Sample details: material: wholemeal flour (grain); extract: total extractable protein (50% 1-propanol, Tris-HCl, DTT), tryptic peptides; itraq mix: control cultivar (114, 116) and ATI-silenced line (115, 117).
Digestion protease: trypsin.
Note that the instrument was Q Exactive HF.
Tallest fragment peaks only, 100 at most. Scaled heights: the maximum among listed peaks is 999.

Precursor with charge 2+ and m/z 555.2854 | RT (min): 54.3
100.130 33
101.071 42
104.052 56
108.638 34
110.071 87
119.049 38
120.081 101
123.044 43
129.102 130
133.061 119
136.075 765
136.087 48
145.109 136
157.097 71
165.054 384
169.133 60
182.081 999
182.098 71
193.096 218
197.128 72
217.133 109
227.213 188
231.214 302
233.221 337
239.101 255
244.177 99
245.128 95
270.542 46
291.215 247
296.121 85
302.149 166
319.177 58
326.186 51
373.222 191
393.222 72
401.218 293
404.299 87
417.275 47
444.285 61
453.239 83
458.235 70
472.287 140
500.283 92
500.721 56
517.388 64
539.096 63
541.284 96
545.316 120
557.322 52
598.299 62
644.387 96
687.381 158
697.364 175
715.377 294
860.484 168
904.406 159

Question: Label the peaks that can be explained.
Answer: y1 +Y 182.081 | y2 +G 239.101 | y3 +G 296.121 | b2 +VP 197.128 | b4 +FG 401.218 | b5 +V 500.283 | b8 +GTG 715.377 | b3-H2O 326.186 | b8-H2O 697.364 | a2 169.133 | a4 373.222 | a5 472.287 | a8 687.381 | internal-PFG 302.149 | imm(F) 120.081 | imm(Y) 136.075

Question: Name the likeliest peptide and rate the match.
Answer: VPFGVGTGVGGY (prob. 99%)

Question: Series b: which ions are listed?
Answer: b2, b4, b5 and b8.

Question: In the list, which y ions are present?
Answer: y1, y2 and y3.

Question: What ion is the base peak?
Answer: Ion: y1. m/z: 182.081. Corresponds to the last residue (Y), charge 1+.